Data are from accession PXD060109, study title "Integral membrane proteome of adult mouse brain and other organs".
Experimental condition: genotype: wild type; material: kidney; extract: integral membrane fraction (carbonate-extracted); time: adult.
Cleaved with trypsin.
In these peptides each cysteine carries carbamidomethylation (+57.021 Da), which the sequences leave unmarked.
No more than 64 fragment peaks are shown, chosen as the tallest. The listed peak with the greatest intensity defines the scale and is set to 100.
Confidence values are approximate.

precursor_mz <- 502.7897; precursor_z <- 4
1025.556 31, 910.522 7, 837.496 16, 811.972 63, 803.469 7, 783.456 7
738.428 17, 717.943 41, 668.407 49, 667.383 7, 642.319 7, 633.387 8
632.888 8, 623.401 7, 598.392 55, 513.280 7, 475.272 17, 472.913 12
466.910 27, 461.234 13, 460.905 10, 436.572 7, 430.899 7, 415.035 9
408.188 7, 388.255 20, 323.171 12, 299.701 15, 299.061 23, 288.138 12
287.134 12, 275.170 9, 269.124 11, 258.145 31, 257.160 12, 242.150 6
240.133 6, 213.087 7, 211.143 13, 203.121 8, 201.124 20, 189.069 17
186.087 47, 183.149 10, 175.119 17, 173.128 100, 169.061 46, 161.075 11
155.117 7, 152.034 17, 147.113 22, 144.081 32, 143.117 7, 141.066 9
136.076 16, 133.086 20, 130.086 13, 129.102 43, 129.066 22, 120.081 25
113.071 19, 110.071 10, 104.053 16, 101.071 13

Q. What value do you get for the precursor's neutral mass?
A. Neutral mass = 4 × (m/z − 1.00728) = 2007.130 Da.

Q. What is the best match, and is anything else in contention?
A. GQTVGMVAARPVKDPLLQK (99%)

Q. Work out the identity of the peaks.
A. 101.071 Q immonium | 104.053 M immonium | 129.102 y1-H2O+ | 130.086 y1-NH3+ | 147.113 y1+ | 169.061 b2-NH3+ | 186.087 b2+ | 242.150 int(VAA) | 257.160 y2-H2O+ | 258.145 y2-NH3+ | 269.124 b3-H2O+ | 275.170 y2+ | 287.134 b3+ | 288.138 int(VGM) | 299.701 y5++ | 388.255 y3+ | 598.392 y5+ | 632.888 y11++ | 633.387 y11++ M+1 | 668.407 y12++ | 717.943 y13++ | 783.456 y14++ | 811.972 y15++

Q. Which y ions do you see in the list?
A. y1, y2, y3, y5, y11, y12, y13, y14 and y15.

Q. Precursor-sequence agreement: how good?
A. The m/z should be 502.7898 in theory, so the error is -0.1 ppm.

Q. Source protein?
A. N-acetyltransferase family 8 member 3 (Nat8f3, Q9JIY8), residues 116 to 134 (shared; other genes: 1).